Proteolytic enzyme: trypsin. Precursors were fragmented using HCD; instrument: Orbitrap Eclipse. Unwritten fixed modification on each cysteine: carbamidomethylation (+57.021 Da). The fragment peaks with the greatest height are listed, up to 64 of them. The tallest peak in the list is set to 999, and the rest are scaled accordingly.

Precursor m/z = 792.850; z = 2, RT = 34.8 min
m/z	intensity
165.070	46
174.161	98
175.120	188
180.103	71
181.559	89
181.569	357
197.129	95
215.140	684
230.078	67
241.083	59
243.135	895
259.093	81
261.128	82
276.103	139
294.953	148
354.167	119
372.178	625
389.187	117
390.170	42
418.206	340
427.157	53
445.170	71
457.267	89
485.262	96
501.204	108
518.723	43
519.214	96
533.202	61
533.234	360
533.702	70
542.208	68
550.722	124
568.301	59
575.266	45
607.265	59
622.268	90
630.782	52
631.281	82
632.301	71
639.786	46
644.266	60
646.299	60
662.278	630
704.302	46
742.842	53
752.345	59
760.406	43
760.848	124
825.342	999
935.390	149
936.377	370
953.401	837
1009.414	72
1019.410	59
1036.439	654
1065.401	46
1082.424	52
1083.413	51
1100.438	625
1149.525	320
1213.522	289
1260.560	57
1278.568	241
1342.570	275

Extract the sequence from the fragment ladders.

The precursor is at m/z 792.850, its charge is 2+, and its neutral mass is 1583.685 Da.

Start at 19.018 (water plus a proton) and follow the y series from the C-terminus:
y1 175.120: +156.102 = R
y3 418.206: +243.086 = perhaps D + Q, or E + N, or G + W (order unknown)
y4 533.234: +115.028 = D
y5 662.278: +129.044 = E
y6 825.342: +163.064 = Y
y7 953.401: +128.059 = Q
y8 1100.438: +147.037 = M(+15.99)
y9 1213.522: +113.084 = L/I
y10 1342.570: +129.048 = E
Intact peptide (MH+) less the final y ion: 242.12 = perhaps E + L/I, or K + N (order unknown)

The b-ion series, read from the N-terminus, with a start of 1.007 (one proton):
b2 243.135: +242.128 = perhaps E + L/I, or K + N (order unknown)
b3 372.178: +129.043 = E
b4 485.262: +113.084 = L/I
b5 632.301: +147.039 = M(+15.99)

Partial sequence: [242.128]ELM(ox)QYED[243.086]R. L stands for leucine or isoleucine, which have the same mass.

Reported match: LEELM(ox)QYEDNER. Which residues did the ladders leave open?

LE weighs 242.127, for the gap of 242.128.
NE weighs 243.086, for the gap of 243.086.
Calculated mass 1583.677 Da; observed 1583.685 Da.

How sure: almost certain, 99%
Peak assignments:
- 175.120: y1
- 215.140: a2
- 230.078: int(DN)
- 241.083: int(EE-H2O)
- 243.135: b2
- 259.093: int(EE)
- 261.128: int(LM(ox))
- 276.103: int(M(ox)Q)
- 354.167: b3-H2O
- 372.178: b3
- 389.187: int(LM(ox)Q)
- 390.170: int(ELM(ox))
- 418.206: y3
- 457.267: a4
- 485.262: b4
- 518.723: y8-CH4SO(2+)
- 519.214: int(EELM(ox))
- 533.234: y4
- 542.208: y8-NH3(2+)
- 550.722: y8(2+)
- 568.301: b5-CH4SO
- 575.266: y9-CH4SO(2+)
- 607.265: y9(2+)
- 632.301: b5
- 644.266: y5-H2O
- 662.278: y5
- 760.848: p-CH4SO(2+)
- 825.342: y6
- 935.390: y7-H2O
- 936.377: y7-NH3
- 953.401: y7
- 1036.439: y8-CH4SO
- 1082.424: y8-H2O
- 1083.413: y8-NH3
- 1100.438: y8
- 1149.525: y9-CH4SO
- 1213.522: y9
- 1278.568: y10-CH4SO
- 1342.570: y10